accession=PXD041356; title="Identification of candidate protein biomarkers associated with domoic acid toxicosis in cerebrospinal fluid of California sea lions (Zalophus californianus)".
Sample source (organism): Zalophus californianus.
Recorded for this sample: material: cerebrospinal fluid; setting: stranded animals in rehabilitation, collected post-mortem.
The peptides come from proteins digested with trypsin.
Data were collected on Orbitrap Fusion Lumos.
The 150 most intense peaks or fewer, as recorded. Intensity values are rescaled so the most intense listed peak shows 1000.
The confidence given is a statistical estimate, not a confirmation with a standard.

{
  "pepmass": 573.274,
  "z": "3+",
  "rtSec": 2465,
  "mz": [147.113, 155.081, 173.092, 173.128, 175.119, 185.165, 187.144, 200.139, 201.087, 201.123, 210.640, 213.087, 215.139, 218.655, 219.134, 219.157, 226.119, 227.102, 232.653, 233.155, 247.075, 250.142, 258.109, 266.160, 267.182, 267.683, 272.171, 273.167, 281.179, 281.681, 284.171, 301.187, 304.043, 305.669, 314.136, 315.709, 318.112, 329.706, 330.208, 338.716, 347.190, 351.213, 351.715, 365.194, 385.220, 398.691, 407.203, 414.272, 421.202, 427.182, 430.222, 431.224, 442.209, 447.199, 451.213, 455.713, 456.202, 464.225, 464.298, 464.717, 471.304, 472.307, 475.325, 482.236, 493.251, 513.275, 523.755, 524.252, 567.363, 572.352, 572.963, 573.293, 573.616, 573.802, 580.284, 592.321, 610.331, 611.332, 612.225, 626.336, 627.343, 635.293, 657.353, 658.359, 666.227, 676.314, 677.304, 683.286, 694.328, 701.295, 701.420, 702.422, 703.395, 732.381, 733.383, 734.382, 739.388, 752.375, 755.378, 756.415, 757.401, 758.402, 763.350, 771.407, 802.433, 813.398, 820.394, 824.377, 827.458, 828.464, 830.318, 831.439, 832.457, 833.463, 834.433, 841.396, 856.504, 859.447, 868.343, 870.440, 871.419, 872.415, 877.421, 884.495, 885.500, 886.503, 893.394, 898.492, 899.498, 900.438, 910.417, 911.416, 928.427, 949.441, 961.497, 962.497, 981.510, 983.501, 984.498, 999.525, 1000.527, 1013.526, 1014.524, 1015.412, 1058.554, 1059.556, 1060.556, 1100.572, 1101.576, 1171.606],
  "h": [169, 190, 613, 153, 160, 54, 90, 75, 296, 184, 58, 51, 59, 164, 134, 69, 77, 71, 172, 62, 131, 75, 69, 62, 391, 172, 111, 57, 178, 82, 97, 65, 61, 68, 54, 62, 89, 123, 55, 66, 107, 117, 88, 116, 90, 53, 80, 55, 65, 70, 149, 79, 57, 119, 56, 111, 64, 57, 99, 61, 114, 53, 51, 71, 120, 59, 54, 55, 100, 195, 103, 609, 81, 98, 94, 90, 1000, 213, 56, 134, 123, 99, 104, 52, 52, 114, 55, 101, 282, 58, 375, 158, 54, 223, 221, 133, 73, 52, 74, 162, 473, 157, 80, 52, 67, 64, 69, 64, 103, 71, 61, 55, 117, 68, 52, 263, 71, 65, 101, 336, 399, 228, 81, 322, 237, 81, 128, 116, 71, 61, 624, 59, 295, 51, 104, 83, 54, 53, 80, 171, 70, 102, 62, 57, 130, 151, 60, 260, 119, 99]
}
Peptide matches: {"AEGDSSATELFPQTHK": "99%"}
Backbone bonds with an ion: 11 of 15
Protein: Ankyrin-2 isoform X1 (ANK2, A0A6P9FIP4)
Position in protein: 3780-3795
Protein's organism: Zalophus californianus
Peak labels: y(5)+ at 610.331; a(2)+ at 173.092; y(6)+ at 757.401; b(2)+ at 201.087; y(9)+ at 1100.572; y(5)+ isotope at 611.332; y(8)+ at 999.525; y(1)+ at 147.113; y(6)+ isotope at 758.402; y(9)+ isotope at 1101.576; y(10)+ at 1171.606; y(2)+ at 284.171; y(3)+ at 385.220; y(5)-H2O+ at 592.321; y(6)-H2O+ at 739.388; y(8)+ isotope at 1000.527; b(3)+ at 258.109; y(5)++ at 305.669; y(2)-H2O+ at 266.160; b(9)-H2O+ at 830.318; y(4)+ at 513.275; internal-PQTH at 464.225; y(8)-H2O+ at 981.510